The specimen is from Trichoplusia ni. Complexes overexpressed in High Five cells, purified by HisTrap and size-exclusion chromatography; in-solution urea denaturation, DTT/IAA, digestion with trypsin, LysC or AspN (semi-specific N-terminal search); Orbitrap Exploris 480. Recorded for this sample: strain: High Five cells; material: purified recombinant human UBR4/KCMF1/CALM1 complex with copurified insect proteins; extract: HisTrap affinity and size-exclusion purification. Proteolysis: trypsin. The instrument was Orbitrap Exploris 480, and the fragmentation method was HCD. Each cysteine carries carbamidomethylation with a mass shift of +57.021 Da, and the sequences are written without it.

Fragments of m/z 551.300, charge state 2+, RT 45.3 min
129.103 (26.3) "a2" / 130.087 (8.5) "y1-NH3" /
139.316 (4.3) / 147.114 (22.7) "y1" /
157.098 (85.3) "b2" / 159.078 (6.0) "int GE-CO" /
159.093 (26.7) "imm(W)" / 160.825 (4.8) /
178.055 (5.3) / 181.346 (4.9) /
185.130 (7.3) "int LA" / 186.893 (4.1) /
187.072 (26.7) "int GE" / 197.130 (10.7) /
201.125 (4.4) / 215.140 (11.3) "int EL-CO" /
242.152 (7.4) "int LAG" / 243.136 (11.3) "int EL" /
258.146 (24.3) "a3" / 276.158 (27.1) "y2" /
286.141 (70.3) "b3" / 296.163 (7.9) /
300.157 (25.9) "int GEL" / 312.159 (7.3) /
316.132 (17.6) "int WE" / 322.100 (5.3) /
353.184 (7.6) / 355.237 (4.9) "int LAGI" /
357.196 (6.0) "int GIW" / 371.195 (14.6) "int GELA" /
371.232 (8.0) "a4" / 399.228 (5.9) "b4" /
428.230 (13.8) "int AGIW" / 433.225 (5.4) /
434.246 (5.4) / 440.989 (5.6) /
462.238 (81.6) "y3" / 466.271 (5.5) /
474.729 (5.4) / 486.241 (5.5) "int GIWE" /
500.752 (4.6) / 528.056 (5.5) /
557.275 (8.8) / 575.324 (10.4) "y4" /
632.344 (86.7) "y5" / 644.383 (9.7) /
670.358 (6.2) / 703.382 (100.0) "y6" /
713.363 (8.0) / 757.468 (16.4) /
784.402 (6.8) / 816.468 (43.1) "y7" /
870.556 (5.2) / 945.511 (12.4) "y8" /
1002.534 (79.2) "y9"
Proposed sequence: VGELAGIWEK (prob. 99%)
PTMs: none; Molecular formula: C51H80N12O15; Explained intensity: 84%; Cleavages seen: 9 of 9; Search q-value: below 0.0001; Protein match: Spectrin alpha chain isoform X1 (LOC113494614, A0A7E5VKL6); Protein positions: 657-666; Organism: Trichoplusia ni